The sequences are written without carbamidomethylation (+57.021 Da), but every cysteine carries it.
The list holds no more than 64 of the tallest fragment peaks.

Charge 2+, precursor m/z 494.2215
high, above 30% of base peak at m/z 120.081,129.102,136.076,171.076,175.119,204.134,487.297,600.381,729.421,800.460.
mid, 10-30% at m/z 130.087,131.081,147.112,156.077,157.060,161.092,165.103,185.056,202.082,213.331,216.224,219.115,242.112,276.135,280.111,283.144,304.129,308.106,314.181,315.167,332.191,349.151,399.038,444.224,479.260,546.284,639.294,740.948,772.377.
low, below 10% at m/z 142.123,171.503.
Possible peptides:
  SNFCFQGK (prob. 99%)
Elemental formula: C43H62N12O13S; Calculated mass: 986.4280 Da; Precursor error: +0.5 ppm; Cleavages seen: 6 of 7; From protein: Uncharacterized protein (PROFUN_11917, A0A2P6N8R6); Order not shown by the fragments: S1-N2
Explained peaks:
- 120.081: immonium F
- 129.102: y1-H2O
- 130.087: y1-NH3
- 147.112: y1
- 185.056: b2-NH3
- 202.082: b2
- 204.134: y2
- 314.181: y3-H2O
- 315.167: y3-NH3
- 332.191: y3
- 349.151: b3
- 479.260: y4
- 639.294: y5

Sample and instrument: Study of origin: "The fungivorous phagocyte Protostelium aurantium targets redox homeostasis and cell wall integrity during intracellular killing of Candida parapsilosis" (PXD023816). The study covers Lodderomyces parapsilosis and Planoprotostelium fungivorum. The study examines how the fungivorous amoeba Protostelium aurantium kills the pathogenic yeast Candida parapsilosis. Intracellular vesicles (cytoplasmic granules) of amoebae fed on C. parapsilosis were isolated, acid-extracted and analysed by proteomics to identify fungolytic vesicular proteins. Sample conditions: material: amoeba trophozoite cytoplasmic granules; medium: 2 mM phosphate buffer with Candida parapsilosis as food; extract: 2% acetic acid extract of membrane pellet, 10 kDa concentrated. The proteins underwent trypsin digestion. Note that the instrument was Q Exactive HF.